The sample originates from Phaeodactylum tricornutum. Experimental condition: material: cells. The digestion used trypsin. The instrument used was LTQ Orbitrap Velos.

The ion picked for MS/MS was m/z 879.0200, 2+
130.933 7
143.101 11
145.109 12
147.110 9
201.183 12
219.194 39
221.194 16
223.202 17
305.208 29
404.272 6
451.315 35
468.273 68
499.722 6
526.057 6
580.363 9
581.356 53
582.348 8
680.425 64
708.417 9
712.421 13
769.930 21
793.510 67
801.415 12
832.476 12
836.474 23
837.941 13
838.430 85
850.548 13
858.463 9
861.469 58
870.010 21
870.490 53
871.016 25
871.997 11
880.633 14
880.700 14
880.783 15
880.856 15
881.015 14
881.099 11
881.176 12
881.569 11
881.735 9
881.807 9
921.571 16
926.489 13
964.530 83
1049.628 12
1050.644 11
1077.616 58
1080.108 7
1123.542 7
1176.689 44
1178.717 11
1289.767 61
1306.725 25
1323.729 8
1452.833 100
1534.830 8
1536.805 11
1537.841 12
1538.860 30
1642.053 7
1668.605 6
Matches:
* [iTRAQ8plex]-YIVLGAQQEK[iTRAQ8plex]: near certain
PTMs: an iTRAQ 8-plex tag on the N-terminus and an iTRAQ 8-plex tag on K10 | Molecular formula: C66[13C]14H133N19[15N]2O22 | Matched intensity: 43% | Backbone bonds with an ion: 8 of 9 | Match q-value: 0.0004 | Protein match: Prohibitin (PHATRDRAFT_12799, B7G0J8) | Position in protein: 174-183 | Order not shown by the fragments: G5-A6
What each peak is:
130.933 7 n/a
143.101 11 n/a
145.109 12 n/a
147.110 9 n/a
201.183 12 n/a
219.194 39 n/a
221.194 16 n/a
223.202 17 n/a
305.208 29 n/a
404.272 6 n/a
451.315 35 y1
468.273 68 b1
499.722 6 n/a
526.057 6 n/a
580.363 9 y2
581.356 53 b2
582.348 8 n/a
680.425 64 b3
708.417 9 y3
712.421 13 n/a
769.930 21 n/a
793.510 67 b4
801.415 12 n/a
832.476 12 n/a
836.474 23 y4
837.941 13 n/a
838.430 85 n/a
850.548 13 n/a
858.463 9 n/a
861.469 58 n/a
870.010 21 precursor-18(2+)
870.490 53 n/a
871.016 25 n/a
871.997 11 n/a
880.633 14 n/a
880.700 14 n/a
880.783 15 n/a
880.856 15 n/a
881.015 14 n/a
881.099 11 n/a
881.176 12 n/a
881.569 11 n/a
881.735 9 n/a
881.807 9 n/a
921.571 16 b6
926.489 13 n/a
964.530 83 y6
1049.628 12 b7
1050.644 11 n/a
1077.616 58 y7
1080.108 7 n/a
1123.542 7 n/a
1176.689 44 y8
1178.717 11 n/a
1289.767 61 y9
1306.725 25 b9
1323.729 8 n/a
1452.833 100 n/a
1534.830 8 n/a
1536.805 11 n/a
1537.841 12 n/a
1538.860 30 n/a
1642.053 7 n/a
1668.605 6 n/a